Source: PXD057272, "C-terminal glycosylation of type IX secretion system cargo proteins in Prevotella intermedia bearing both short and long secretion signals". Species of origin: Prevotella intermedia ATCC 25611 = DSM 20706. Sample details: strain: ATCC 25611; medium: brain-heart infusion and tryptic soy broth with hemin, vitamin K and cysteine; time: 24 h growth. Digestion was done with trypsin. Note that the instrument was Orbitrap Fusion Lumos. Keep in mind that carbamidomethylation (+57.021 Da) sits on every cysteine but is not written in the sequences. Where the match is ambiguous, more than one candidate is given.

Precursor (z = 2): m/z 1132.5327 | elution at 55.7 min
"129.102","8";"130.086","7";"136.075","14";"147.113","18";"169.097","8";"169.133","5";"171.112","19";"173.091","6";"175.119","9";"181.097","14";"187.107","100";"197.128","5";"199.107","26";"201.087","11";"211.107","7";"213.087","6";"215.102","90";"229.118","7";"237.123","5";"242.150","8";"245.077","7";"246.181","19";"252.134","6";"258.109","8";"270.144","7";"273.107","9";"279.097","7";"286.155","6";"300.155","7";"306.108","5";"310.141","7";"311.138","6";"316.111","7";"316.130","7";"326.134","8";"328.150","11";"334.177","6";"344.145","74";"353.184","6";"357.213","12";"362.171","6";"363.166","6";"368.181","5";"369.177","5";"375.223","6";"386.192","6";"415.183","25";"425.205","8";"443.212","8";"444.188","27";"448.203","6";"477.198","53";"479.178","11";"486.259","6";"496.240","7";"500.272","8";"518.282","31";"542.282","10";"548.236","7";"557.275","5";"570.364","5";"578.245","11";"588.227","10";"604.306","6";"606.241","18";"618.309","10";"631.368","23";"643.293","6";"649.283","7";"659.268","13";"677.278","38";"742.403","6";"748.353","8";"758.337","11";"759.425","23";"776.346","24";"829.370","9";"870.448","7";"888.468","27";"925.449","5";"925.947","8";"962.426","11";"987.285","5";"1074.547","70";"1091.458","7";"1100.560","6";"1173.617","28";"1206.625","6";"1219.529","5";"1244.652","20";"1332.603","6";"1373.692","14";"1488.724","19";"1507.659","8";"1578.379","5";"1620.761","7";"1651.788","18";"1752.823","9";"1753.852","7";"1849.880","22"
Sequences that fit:
* DVEAPTYDEAVWEQIE[+14.0157]EVK (confidence 0.90)
Monoisotopic mass: 2263.0532 Da | Mass error: -1.0 ppm | Share of listed intensity explained: 79% | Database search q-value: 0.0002 | Order not fixed by the main ion series: D1-V2
Explained peaks: 129.102 [y1-H2O] | 130.086 [y1-NH3] | 136.075 [Imm-Y] | 147.113 [y1] | 169.097 [internal AP] | 171.112 [internal AV] | 173.091 [internal EA-CO] | 181.097 [internal PT-H2O] | 187.107 [a2] | 199.107 [internal PT] | 201.087 [internal EA] | 211.107 [internal VE-H2O] | 215.102 [b2] | 229.118 [internal VE] | 242.150 [internal QI] | 245.077 [internal DE] | 246.181 [y2] | 252.134 [internal APT-H2O] | 258.109 [internal EQ] | 270.144 [internal APT] | 273.107 [internal E[+14.0157]E] | 279.097 [internal YD] | 286.155 [internal VW] | 300.155 [internal VEA] | 316.111 [internal DEA] | 316.130 [internal WE] | 326.134 [b3-H2O] | 344.145 [b3] | 357.213 [y3-H2O] | 362.171 [internal PTY] | 368.181 [internal IE[+14.0157]E-H2O] | 375.223 [y3] | 386.192 [internal IE[+14.0157]E] | 415.183 [b4] | 444.188 [internal WEQ] | 477.198 [internal PTYD] | 479.178 [internal YDEA] | 500.272 [y4-H2O] | 518.282 [y4] | 557.275 [internal WEQI] | 606.241 [internal PTYDE] | 631.368 [y5] | 677.278 [internal PTYDEA] | 742.403 [y6-NH3] | 748.353 [a7] | 758.337 [b7-H2O] | 759.425 [y6] | 776.346 [b7] | 888.468 [y7] | 925.449 [y15^2] | 925.947 [y15^2+i] | 1074.547 [y8] | 1091.458 [b10] | 1173.617 [y9] | 1244.652 [y10] | 1373.692 [y11] | 1488.724 [y12] | 1651.788 [y13] | 1752.823 [y14] | 1849.880 [y15]